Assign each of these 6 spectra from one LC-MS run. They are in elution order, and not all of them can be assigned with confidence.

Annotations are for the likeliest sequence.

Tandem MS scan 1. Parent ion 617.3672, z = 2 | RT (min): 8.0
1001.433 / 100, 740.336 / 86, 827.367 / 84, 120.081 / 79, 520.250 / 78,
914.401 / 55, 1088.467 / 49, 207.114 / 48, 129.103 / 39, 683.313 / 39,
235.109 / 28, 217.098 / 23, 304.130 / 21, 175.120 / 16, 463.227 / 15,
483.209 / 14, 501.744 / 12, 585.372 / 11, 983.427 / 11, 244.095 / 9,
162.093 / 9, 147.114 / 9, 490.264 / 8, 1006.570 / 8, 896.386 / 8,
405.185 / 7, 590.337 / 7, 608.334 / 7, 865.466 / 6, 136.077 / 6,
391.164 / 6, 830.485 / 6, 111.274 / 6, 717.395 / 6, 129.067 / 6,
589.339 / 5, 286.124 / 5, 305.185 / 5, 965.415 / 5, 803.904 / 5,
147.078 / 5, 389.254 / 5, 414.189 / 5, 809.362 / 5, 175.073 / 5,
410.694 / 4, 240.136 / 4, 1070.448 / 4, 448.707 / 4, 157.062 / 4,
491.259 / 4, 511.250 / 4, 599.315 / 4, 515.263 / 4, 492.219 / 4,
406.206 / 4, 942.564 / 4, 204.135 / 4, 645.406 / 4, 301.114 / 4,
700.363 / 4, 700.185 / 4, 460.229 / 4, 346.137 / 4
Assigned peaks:
y_1-18	129.103
y_1	147.114
precursor-64^2+	585.372
b_5	589.339
y_6	645.406
b_7-17	700.363
b_7	717.395
b_8	830.485
y_9-64	942.564
y_9	1006.570
Candidate: KVM[Oxidation]TIAGLKEK
ID confidence: strong, 90%
Lower-ranked matches: none found
Formula: C54H100N14O16S
Probably mixed in: FSSSSGYGGGSSR (2+, m/z 618.27): y_1 175.120, b_2 235.109, y_4 406.206, y_5 463.227, y_6 520.250, y_7 683.313, y_8 740.336, y_9 827.367, y_10 914.401, y_11 1001.433, y_12 1088.467

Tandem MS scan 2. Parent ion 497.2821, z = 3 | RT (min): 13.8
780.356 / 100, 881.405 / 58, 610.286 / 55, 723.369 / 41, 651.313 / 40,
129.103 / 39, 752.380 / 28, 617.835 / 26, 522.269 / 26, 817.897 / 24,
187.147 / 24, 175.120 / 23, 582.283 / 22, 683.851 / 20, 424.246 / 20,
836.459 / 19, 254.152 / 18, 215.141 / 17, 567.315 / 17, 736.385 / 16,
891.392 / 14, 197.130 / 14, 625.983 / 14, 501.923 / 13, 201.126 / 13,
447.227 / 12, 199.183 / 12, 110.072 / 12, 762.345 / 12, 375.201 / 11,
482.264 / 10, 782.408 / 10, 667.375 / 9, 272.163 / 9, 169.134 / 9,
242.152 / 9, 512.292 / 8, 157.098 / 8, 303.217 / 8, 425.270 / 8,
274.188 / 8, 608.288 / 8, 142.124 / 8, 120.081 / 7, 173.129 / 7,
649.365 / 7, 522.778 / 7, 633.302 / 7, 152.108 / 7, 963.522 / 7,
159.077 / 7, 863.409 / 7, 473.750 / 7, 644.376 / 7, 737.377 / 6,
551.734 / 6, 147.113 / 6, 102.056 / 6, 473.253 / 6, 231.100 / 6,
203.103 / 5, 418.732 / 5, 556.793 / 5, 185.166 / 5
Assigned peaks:
Imm-H	110.072
a_2	129.103
b_2	157.098
y_1	175.120
TGI-18 internal	254.152
TGI internal	272.163
y_3	425.270
y_8-18^2+	473.253
y_8-17^2+	473.750
y_8^2+	482.264
y_4	512.292
y_10^2+	567.315
y_11^2+	617.835
y_5	649.365
y_12^2+	667.375
y_6	736.385
y_8	963.522
Candidate: GVVTGIQVSHSHIR
ID confidence: very strong, 99%
Lower-ranked matches: none found
Formula: C64H108N22O19

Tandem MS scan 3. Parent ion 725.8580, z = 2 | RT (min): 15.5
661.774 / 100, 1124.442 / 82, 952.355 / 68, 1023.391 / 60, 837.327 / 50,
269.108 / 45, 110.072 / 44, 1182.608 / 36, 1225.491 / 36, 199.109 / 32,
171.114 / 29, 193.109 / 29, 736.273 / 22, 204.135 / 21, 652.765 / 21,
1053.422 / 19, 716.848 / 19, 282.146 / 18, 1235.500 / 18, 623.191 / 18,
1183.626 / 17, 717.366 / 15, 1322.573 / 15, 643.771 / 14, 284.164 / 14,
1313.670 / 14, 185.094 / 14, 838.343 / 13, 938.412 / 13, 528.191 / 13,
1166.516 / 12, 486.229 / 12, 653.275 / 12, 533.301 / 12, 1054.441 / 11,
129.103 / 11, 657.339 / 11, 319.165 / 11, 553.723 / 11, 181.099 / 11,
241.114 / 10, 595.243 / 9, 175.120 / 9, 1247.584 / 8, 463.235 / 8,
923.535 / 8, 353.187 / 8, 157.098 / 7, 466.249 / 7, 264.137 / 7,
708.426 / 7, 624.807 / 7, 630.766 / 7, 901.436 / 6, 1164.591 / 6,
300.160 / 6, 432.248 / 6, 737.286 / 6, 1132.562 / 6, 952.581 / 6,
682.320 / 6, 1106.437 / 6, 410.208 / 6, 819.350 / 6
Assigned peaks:
Imm-H	110.072
y_1-18	129.103
y_2	204.135
a_2	241.114
b_2	269.108
y_3	319.165
y_4	432.248
b_5	528.191
y_5	533.301
y_12^2+	657.339
precursor-18^2+	716.848
b_7	819.350
y_8	923.535
b_10	1132.562
y_11-18	1164.591
y_11	1182.608
b_11	1247.584
y_12	1313.670
Candidate: HMGSDYKVTIDGK
ID confidence: very strong, 99%
Lower-ranked matches: none found
Formula: C62H99N17O21S

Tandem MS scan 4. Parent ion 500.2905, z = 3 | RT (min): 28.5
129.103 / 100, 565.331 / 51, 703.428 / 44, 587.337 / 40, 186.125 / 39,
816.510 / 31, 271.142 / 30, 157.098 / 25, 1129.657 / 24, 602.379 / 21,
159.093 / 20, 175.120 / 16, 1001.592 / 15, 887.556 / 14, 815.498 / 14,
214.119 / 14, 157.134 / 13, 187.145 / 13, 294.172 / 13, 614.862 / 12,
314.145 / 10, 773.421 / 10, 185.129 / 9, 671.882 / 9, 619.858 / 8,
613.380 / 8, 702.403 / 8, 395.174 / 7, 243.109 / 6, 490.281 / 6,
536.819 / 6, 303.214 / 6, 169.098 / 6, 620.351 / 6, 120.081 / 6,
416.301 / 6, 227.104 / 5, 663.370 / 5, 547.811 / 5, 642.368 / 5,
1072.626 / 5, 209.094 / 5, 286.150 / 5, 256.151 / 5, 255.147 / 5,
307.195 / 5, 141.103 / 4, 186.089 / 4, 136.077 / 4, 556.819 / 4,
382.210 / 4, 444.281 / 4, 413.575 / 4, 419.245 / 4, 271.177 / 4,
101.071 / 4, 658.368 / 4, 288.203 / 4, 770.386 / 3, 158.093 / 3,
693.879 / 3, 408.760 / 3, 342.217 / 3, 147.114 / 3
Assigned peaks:
a_2	129.103
b_2	157.098
AL-28 internal	157.134
y_1-17	158.093
Imm-W	159.093
y_1	175.120
AL internal	185.129
AN internal	186.089
VN-28 internal	186.125
VN internal	214.119
GAN internal	243.109
b_3	271.142
y_2	303.214
GANA internal	314.145
y_6^2+	408.760
y_3	416.301
y_7^2+	444.281
y_9^2+	536.819
y_10-17^2+	556.819
y_10^2+	565.331
y_4	602.379
y_11^2+	614.862
y_12-17^2+	663.370
y_12^2+	671.882
y_5	703.428
y_6	816.510
y_7	887.556
y_8	1001.592
y_9	1072.626
y_10	1129.657
Candidate: GVNVGANALTWLKR
ID confidence: very strong, 99%
Lower-ranked matches: none found
Formula: C67H111N21O18

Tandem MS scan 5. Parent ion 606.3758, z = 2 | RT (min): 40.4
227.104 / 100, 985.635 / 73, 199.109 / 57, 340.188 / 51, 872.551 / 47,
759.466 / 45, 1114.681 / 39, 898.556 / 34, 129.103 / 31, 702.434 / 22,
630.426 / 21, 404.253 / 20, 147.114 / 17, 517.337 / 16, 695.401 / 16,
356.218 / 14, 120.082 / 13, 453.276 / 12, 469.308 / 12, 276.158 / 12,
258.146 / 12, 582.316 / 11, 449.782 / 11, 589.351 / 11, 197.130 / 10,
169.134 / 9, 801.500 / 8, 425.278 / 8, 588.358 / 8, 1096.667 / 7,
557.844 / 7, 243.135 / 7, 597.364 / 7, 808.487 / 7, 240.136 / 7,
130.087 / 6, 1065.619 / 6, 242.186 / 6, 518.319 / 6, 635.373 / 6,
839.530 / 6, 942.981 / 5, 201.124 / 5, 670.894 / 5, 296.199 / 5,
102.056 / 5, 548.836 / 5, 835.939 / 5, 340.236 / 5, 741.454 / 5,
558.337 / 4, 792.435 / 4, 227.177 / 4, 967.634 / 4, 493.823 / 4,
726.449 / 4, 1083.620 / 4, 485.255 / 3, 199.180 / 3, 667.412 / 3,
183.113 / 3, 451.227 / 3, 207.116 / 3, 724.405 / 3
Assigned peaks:
Imm-E	102.056
y_1-18	129.103
y_1-17	130.087
y_1	147.114
y_4	404.253
y_9^2+	493.823
y_5	517.337
b_6	582.316
precursor-18^2+	597.364
y_6	630.426
b_7	695.401
b_8	808.487
b_11	1065.619
Candidate: GPAEVKLLAVSK
ID confidence: moderate, 65%
Lower-ranked matches: PGAEVKLLAVSK [very weak, 20%]

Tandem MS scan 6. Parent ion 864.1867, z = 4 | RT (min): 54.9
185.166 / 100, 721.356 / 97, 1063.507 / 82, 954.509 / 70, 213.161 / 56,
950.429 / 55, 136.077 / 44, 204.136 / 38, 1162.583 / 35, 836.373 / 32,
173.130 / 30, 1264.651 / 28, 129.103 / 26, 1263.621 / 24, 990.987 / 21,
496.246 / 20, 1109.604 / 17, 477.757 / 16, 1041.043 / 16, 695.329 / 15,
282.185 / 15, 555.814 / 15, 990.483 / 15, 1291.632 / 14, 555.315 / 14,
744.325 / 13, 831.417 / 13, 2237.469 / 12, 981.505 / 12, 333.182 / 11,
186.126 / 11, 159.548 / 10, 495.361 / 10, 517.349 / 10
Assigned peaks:
y_1-18	129.103
Imm-Y	136.077
a_2	185.166
y_2-18	186.126
y_2	204.136
b_2	213.161
b_3-18	282.185
y_3	333.182
y_4	496.246
y_6	721.356
y_7	836.373
y_8	950.429
y_9	1063.507
y_10	1162.583
y_11	1263.621
Candidate: IVSIDGLTEDIKAIMDGYANATVLNDPQYEGK
ID confidence: strong, 90%
Lower-ranked matches: none found
Formula: C151H241N37O53S

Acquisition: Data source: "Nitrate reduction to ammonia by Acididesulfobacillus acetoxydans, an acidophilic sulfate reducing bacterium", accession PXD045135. The sample was obtained from Acididesulfobacillus acetoxydans. Recorded for this sample: strain: DSM 29876; material: cells; medium: anoxic basal medium with glycerol and yeast extract; time: mid-exponential phase; treatment: nitrate as electron acceptor (20 mM nitrate). The protease used was trypsin. How were the spectra acquired? On Orbitrap Exploris 480, using HCD.